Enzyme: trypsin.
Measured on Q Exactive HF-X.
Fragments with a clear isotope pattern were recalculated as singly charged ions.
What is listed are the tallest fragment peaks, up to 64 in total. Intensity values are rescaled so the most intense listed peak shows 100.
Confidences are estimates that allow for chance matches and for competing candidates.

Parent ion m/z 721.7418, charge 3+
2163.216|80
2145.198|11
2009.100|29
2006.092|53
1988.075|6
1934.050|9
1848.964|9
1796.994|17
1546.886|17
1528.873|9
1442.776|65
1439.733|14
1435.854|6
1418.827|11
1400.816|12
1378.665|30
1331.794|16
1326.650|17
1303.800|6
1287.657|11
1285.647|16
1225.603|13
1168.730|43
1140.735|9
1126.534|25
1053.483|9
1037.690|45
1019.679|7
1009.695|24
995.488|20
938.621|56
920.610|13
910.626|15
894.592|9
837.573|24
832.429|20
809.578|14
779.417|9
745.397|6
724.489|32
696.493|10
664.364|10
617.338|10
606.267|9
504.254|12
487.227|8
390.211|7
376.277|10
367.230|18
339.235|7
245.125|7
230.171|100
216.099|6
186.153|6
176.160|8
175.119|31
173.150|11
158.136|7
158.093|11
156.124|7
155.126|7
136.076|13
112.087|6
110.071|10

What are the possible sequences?
[TMT6plex]-HK[TMT6plex]LTVMYSQINGASR (0.99)

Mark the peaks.
ion	m/z
y1	175.119
y4	390.211
y5	504.254
y6	617.338
y7	745.397
y8	832.429
y9	995.488
y10	1126.534
y11	1225.603
y12	1326.650
y13	1439.733
y14	1796.994
b1	367.230
b2	724.489
b3	837.573
b4	938.621
b5	1037.690
b6	1168.730
b7	1331.794
b8	1418.827
b9	1546.886
y1-NH3	158.093
y2-NH3	245.125
y5-NH3	487.227
b4-H2O	920.610
b5-H2O	1019.679
b8-H2O	1400.816
b9-H2O	1528.873
a1	339.235
a2	696.493
a3	809.578
a4	910.626
a5	1009.695
a6	1140.735
a7	1303.800
parent	2163.216
internal SQ	216.099
imm H	110.071
imm R-NH3	112.087
imm Y	136.076
whole tag	230.171

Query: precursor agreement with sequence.
Referenced to the computed m/z of 721.7418, the error is 0.0 ppm.

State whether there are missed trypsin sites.
1 altogether: after K2.

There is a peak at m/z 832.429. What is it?
m/z 832.429 is y8: the last 8 residues (SQINGASR), charge 1+.

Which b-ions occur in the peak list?
b1, b2, b3, b4, b5, b6, b7, b8 and b9.